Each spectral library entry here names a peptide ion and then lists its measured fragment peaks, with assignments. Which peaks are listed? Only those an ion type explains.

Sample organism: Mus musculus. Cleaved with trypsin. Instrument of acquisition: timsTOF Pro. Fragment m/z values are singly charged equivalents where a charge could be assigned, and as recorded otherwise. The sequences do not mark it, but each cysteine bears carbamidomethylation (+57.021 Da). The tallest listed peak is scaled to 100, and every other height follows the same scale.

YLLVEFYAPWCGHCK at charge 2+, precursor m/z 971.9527
249.162 2 a2
277.155 6 b2
390.238 9 b3
461.311 4 a4
489.272 2 int LVEF
489.307 4 b4
501.222 2 y4
590.352 4 a5
618.348 8 b5
661.254 2 y5
847.330 5 y6
928.482 3 b7
944.384 36 y7
1015.420 16 y8
1178.484 11 y9
1325.551 4 y10
1454.593 2 y11
1553.666 6 y12
1666.743 7 y13
1779.822 2 y14
1942.898 100 prec
Chance of being right: 99%